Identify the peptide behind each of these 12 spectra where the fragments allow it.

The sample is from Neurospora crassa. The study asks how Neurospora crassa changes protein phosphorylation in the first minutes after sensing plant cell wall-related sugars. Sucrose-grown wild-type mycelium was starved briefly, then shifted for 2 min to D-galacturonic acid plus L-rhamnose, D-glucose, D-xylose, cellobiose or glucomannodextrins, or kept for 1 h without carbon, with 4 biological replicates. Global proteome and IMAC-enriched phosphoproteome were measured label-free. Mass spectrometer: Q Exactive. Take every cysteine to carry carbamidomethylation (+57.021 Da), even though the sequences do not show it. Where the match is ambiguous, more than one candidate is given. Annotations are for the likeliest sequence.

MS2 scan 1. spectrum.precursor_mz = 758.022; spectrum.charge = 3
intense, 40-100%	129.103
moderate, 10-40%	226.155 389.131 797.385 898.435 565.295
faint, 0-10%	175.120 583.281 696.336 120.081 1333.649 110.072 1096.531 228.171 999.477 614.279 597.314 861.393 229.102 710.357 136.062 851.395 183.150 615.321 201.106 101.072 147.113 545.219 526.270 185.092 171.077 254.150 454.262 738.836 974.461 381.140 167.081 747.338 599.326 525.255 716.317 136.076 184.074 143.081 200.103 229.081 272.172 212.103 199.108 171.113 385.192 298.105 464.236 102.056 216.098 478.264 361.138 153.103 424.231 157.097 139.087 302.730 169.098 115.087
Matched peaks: 175.12 y1 +R | 478.26 y4 +TTT | 565.30 y5 +S | 696.34 y6 +M | 797.39 y7 +T | 898.44 y8 +T | 999.48 y9 +T | 1096.53 y10 +P | 716.32 y13^2 +PAS[Phospho] | 228.17 b2 +VK | 583.28 y11-H3PO4^2 | 1333.65 y13-H3PO4 | 747.34 y14-H3PO4^2 | 861.39 y16-H3PO4^2 | 389.13 internal PMC | 614.28 internal PKPMC
Peptide: VKPKPMCPAS[Phospho]PTTTMSTTTR, very high

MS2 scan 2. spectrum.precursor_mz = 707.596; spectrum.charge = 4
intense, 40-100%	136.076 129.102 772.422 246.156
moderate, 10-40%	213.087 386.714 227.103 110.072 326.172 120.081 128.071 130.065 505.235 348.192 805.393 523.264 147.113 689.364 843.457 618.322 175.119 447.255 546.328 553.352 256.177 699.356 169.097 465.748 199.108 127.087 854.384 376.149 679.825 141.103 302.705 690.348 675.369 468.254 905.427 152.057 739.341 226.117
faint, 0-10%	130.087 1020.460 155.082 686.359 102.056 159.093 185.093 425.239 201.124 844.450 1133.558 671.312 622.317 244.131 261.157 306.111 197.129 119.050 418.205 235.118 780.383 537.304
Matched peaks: none made
Peptide: none found

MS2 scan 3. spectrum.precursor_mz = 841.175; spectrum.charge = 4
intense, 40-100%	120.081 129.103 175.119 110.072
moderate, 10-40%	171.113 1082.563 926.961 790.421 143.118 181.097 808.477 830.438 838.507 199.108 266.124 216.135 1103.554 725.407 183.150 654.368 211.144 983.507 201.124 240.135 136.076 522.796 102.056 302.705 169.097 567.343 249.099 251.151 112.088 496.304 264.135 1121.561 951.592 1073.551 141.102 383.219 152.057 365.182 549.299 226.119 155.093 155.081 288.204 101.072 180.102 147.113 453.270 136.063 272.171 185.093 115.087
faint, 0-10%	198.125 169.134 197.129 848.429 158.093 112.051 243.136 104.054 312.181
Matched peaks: none made
Peptide: none found

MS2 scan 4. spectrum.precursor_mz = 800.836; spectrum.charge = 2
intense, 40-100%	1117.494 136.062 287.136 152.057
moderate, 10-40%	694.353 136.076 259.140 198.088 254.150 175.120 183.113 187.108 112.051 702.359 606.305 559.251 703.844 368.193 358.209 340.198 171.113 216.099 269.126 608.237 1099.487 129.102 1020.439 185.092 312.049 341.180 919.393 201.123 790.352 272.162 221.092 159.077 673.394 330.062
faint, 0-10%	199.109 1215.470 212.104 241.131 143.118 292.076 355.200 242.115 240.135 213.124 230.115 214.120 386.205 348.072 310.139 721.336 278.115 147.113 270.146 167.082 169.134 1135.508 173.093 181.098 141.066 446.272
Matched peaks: 175.12 y1 +R | 446.27 y4 +GTL | 606.31 y5 +C | 721.34 y6 +D | 1215.47 y10 | 608.24 y10^2 | 159.08 b2 +GT | 216.10 b3 +G | 287.14 b4 +A | 386.21 b5 +V | 790.35 y7-H3PO4 | 919.39 y8-H3PO4 | 1020.44 y9-H3PO4 | 1117.49 y10-H3PO4 | 559.25 y10-H3PO4^2 | 141.07 b2-H2O | 198.09 b3-H2O | 269.13 b4-H2O | 368.19 b5-H2O | 259.14 a4 | 358.21 a5 | 212.10 internal TGA-H2O | 230.12 internal TGA | 254.15 internal GTL-H2O | 272.16 internal GTL
Peptide: GTGAVPTES[Phospho]DCGTLR, high; alternatively GTGAVPT[Phospho]ESDCGTLR, very low
Localization is not certain.

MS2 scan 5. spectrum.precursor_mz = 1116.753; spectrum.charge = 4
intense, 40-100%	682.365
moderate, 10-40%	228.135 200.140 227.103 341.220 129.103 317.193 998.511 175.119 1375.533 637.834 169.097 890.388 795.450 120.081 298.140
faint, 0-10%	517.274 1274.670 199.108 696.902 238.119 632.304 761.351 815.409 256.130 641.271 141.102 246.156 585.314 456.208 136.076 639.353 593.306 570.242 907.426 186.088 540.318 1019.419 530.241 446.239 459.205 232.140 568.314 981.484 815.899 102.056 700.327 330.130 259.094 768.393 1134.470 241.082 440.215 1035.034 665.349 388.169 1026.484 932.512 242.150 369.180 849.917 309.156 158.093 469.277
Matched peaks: none made
Peptide: no reliable match

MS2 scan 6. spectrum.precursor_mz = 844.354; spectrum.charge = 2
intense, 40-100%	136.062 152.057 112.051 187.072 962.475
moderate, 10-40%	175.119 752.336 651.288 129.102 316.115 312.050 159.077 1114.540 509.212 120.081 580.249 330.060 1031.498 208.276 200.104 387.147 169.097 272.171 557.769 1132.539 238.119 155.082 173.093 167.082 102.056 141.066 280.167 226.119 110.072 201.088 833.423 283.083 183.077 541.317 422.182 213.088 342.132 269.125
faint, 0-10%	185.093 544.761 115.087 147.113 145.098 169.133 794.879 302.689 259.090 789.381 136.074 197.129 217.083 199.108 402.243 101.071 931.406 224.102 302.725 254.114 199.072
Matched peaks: 175.12 y1 +R | 422.18 y3 +SC | 509.21 y4 +S | 580.25 y5 +A | 651.29 y6 +A | 752.34 y7 +T | 962.48 y9 +PL | 187.07 b2 +GE | 316.12 b3 +E | 1031.50 y10-H3PO4 | 1132.54 y11-H3PO4 | 159.08 a2 | 102.06 Imm-E
Peptide: GEEAATS[Phospho]PLTAASSCR, high

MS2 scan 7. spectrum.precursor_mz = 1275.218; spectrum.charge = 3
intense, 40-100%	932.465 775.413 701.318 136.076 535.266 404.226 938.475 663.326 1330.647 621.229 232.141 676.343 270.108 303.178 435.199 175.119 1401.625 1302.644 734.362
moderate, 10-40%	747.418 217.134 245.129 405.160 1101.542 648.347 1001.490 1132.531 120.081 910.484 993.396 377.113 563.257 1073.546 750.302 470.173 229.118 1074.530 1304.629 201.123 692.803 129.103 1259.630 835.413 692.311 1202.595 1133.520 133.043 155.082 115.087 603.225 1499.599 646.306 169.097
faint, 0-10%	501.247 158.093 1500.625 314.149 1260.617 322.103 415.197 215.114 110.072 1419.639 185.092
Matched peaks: 175.12 y1 +R | 232.14 y2 +G | 303.18 y3 +A | 404.23 y4 +T | 535.27 y5 +M | 663.33 y6 +Q | 734.36 y7 +A | 835.41 y8 +T | 932.47 y9 +P | 1499.60 y14 | 750.30 y14^2 | 435.20 b3 +RYD | 563.26 b5 +GA | 676.34 b6 +I | 775.41 b7 +V | 938.48 b8 +Y | 1101.54 b9 +Y | 1202.60 b10 +T | 1330.65 b12 +GA | 158.09 y1-NH3 | 215.11 y2-NH3 | 646.31 y6-NH3 | 1001.49 y10-H3PO4 | 501.25 y10-H3PO4^2 | 1132.53 y11-H3PO4 | 1401.63 y14-H3PO4 | 701.32 y14-H3PO4^2 | 648.35 a6 | 747.42 a7 | 910.48 a8 | 1073.55 a9 | 1302.64 a12 | 155.08 internal PG | 169.10 internal AP | 201.12 internal LS | 217.13 internal PF-CO | 229.12 internal DL | 245.13 internal PF | 270.11 internal GDP | 377.11 internal CTD | 405.16 internal PFC | 621.23 internal PFCTD | 120.08 Imm-F | 133.04 Imm-C(cam) | 136.08 Imm-Y | 1133.52 y11-H3PO4 13C | 1500.63 y14 13C
Peptide: RYDGAIVYYTGAPFCTDLSGDPGDMS[Phospho]PTAQMTAGR isolated at M+2, very high

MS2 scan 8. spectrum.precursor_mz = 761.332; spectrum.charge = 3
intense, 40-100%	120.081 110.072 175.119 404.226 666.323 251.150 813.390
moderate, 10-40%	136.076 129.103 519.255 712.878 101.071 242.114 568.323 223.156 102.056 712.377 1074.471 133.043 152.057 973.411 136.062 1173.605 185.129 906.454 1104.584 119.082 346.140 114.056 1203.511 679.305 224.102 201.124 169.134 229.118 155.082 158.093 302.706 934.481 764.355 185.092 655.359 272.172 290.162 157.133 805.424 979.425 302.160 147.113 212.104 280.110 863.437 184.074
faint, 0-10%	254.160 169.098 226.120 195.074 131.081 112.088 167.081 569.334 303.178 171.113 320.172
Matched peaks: none made
Peptide: unknown

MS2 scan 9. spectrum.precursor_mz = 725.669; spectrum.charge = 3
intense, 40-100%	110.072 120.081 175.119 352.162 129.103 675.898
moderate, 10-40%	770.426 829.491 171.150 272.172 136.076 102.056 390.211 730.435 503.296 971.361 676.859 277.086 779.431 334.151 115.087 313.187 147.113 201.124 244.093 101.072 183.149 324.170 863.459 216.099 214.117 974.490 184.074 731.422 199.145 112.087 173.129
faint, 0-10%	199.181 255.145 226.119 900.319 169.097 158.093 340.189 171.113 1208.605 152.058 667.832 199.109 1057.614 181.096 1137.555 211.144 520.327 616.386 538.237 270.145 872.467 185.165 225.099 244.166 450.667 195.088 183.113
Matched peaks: 175.12 y1 +R | 390.21 y3 +SQ | 503.30 y4 +L | 616.39 y5 +L | 730.44 y6 +N | 829.49 y7 +V | 1057.61 y9 +EV | 900.32 b8 | 450.67 b8^2 | 971.36 b9 +A | 158.09 y1-NH3 | 313.19 internal VVN | 101.07 Imm-Q | 102.06 Imm-E | 112.09 Imm-R-NH3 | 120.08 Imm-F
Peptide: RGS[Phospho]DAFEGAM[Oxidation]EVVNLLSQR, very high

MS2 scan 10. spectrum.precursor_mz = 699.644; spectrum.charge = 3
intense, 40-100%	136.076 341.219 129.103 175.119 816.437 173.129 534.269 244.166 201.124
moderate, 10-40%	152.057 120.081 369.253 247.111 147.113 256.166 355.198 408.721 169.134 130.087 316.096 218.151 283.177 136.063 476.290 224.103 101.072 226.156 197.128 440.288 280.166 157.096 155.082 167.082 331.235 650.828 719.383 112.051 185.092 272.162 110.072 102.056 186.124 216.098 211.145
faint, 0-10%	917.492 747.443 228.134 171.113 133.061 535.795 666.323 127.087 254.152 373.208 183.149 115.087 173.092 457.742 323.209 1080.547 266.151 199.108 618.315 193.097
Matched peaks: none made
Peptide: no confident match

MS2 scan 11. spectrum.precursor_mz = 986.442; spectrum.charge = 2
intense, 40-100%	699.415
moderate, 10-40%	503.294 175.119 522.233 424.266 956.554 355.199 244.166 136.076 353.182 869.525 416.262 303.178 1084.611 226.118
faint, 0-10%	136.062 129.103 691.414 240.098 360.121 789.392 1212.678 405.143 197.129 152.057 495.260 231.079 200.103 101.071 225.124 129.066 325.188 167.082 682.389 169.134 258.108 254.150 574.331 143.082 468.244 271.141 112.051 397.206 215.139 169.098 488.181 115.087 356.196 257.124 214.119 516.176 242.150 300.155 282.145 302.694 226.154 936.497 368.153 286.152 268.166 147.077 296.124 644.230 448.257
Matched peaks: 175.12 y1 +R | 303.18 y2 +Q | 416.26 y3 +I | 503.29 y4 +S | 699.42 y6 +PV | 869.53 y8 +GI | 956.55 y9 +S | 1084.61 y10 +Q | 1212.68 y11 +Q | 286.15 y2-NH3 | 682.39 y6-NH3 | 258.11 b3-H3PO4 | 405.14 b4-H3PO4 | 268.17 internal GIP | 355.20 internal SGIP | 101.07 Imm-Q | 356.20 internal SGIP 13C
Peptide: S[Phospho]STM[Oxidation]EQQQSGIPVSIQR, low; alternatively SST[Phospho]M[Oxidation]EQQQSGIPVSIQR, very low; alternatively SS[Phospho]TM[Oxidation]EQQQSGIPVSIQR, very low
Localization is not certain.

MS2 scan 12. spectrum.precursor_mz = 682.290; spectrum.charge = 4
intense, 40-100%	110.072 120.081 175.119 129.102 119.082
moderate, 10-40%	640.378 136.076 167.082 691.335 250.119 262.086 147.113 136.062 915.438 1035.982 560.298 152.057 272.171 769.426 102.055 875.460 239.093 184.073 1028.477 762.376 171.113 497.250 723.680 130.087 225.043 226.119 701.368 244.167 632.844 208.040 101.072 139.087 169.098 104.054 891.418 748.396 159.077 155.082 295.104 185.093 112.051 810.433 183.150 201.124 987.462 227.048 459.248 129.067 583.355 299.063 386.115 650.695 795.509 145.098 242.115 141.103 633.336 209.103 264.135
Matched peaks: none made
Peptide: no peptide assigned